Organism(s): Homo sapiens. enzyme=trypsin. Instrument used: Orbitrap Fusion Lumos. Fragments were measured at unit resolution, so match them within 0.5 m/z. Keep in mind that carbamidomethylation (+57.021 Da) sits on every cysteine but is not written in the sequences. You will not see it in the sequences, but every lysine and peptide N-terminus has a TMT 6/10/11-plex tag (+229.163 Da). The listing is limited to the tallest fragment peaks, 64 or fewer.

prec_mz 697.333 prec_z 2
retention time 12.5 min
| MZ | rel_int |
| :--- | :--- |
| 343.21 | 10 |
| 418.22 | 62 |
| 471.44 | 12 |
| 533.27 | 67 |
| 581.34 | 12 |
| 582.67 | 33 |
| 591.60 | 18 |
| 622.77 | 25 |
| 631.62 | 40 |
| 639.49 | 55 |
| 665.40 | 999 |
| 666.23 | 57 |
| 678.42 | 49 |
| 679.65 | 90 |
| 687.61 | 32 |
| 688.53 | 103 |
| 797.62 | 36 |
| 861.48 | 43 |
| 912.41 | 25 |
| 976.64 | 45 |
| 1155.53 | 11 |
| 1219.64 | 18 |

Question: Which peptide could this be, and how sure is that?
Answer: LQM[+15.9949]QDDNER
Confidence: very high, 99%

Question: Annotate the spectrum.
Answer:
| m/z | ion |
|---|---|
| 688.53 | precursor-H2O²⁺ |
| 533.27 | y(4) |
| 418.22 | y(3) |
| 976.64 | b(6) |
| 861.48 | b(5) |
| 1219.64 | b(8) |
| 471.44 | b(2) |
| 343.21 | b(1) |

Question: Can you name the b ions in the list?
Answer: b1, b2, b5, b6 and b8.